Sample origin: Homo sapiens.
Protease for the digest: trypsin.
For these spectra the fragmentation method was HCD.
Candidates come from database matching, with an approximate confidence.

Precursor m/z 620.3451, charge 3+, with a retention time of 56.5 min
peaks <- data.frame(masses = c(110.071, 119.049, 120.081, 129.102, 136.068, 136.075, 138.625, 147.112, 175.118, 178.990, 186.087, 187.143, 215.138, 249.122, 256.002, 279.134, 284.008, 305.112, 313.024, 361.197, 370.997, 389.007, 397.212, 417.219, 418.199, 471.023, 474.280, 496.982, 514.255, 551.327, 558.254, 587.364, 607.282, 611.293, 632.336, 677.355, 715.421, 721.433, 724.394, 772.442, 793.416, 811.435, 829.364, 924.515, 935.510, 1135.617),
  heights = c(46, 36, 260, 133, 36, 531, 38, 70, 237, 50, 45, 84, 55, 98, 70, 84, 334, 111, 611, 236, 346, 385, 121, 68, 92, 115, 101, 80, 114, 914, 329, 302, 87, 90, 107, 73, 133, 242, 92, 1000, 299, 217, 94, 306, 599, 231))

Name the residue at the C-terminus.
It is arginine (R).

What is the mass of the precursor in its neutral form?
M = (m/z − 1.00728) × 3 = 1858.013 Da.

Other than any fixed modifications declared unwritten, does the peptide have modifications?
No.

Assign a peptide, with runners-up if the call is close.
{"KNSSPPLSLYGQLLWR": "confident, 99%"}

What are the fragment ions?
175.118 (y1), 361.197 (y2), 474.280 (y3), 587.364 (y4), 715.421 (y5), 772.442 (y6), 935.510 (y7), 1135.617 (y9), 514.255 (b5), 724.394 (b7), 811.435 (b8), 924.515 (b9), 249.122 (b5-NH3++), 793.416 (b8-H2O), 397.212 (b8-H2O++), 186.087 (internal GQ), 136.075 (Y immonium)

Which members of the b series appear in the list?
b5, b7, b8 and b9.

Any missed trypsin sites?
1, namely after K1.